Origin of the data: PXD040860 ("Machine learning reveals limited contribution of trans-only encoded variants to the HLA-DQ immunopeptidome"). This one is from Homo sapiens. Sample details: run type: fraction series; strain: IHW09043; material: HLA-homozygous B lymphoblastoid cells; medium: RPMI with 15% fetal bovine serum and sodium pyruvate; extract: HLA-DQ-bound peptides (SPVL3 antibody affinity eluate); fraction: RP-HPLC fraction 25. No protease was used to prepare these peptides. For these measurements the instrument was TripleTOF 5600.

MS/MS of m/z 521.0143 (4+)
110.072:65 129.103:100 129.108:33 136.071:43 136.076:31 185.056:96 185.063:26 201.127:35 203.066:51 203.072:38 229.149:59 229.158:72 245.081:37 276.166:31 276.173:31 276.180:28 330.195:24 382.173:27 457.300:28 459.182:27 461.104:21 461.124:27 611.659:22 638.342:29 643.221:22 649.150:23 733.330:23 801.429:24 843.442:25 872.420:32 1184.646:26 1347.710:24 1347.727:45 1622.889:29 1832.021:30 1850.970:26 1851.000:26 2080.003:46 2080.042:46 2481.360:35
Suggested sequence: DDEVFKYLAKAYASNHPI
Estimated probability: 90%
PTMs: none | Share of listed intensity explained: 30% | Bond coverage: 8 of 17 | Organism: Homo sapiens | Measured neutral mass: 2080.028 Da | Order taken from the database: E3-V4, F5-K6, L8-K10, A11-Y12, A13-S14, N15-H16, P17-I18
Labelled peaks: 110.07 is imm(H); 136.08 is imm(Y); 203.07 is a(2); 229.16 is y(2); 459.18 is b(4); 638.34 is y(6); 801.43 is b(14)++; 872.42 is y(8); 1184.65 is y(11); 1347.71 is y(12); 1622.89 is y(14); 1850.97 is y(16)